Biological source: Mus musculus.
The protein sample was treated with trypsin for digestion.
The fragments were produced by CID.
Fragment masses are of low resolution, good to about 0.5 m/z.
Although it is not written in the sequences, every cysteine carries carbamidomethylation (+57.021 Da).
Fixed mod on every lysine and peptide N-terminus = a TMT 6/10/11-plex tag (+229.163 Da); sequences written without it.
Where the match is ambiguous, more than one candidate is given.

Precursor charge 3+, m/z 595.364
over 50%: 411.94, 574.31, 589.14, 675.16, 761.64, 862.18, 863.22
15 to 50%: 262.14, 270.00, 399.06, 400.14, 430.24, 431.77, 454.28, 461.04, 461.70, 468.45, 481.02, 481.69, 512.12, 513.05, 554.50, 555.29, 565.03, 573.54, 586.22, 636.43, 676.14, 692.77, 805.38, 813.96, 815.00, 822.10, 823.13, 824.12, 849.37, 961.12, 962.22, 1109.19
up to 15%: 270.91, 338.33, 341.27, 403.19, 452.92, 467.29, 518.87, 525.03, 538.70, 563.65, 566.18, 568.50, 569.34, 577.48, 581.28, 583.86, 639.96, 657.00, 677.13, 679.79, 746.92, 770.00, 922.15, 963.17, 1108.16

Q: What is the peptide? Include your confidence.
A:
1. LLRPPEPAPALPGAR [95%]

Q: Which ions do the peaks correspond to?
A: 341.27: y7++, 468.45: b6++, 538.70: y11++, 636.43: b10++, 692.77: b11++, 770.00: b13++, 805.38: b14++, 849.37: y9

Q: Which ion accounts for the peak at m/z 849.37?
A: m/z 849.37, ion y9, the last 9 residues (PAPALPGAR), charge 1+.